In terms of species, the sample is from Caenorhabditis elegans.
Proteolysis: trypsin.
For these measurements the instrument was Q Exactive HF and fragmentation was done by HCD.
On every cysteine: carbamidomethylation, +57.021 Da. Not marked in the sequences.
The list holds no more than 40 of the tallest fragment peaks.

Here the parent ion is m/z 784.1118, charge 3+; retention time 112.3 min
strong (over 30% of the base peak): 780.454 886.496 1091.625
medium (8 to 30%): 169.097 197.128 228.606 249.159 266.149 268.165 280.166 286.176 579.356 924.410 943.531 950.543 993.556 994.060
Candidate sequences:
1) APPVTLPDTPNIALPAVPASRPR, 0.90
Molecular formula: C106H176N30O30
Calculated monoisotopic mass: 2349.3169 Da
Matched intensity: 79%
Bond coverage: 6 of 22
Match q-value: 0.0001
Protein match: Charged multivesicular body protein 4b (vps-32.1, Q18886)
Protein positions: 182-204
Protein's organism: Caenorhabditis elegans
Order taken from the database: A1-P2, T5-L6, P7-D8, T9-L14, P15-R23
Annotation: 886.496: y17++ | 1091.625: y21++ | 780.454: y15++ | 994.060: y19++ M+1 | 169.097: b2 | 950.543: y9 | 197.128: internal PV | 993.556: y19++ | 268.165: internal PAV | 579.356: b6 | 266.149: b3